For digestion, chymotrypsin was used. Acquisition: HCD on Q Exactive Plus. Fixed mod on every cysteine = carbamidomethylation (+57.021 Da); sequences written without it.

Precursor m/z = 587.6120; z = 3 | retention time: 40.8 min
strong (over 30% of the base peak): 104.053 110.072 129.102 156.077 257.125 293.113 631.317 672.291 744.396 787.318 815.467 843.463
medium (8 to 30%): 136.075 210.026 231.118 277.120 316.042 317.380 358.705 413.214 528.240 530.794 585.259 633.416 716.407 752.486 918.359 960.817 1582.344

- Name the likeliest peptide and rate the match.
  ASGRTTGIVMDSGDGVTH, probability 99%

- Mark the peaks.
  156.077 (y1), 257.125 (y2), 413.214 (y4), 528.240 (y5), 585.259 (y6), 672.291 (y7), 787.318 (y8), 918.359 (y9), 631.317 (b7), 744.396 (b8), 843.463 (b9), 716.407 (a8), 815.467 (a9), 104.053 (Imm-M), 110.072 (Imm-H)

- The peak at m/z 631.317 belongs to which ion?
  m/z 631.317, ion b7, the first 7 residues (ASGRTTG), charge 1+.

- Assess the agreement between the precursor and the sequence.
  The error is -1.0 ppm, given a calculated m/z of 587.6126.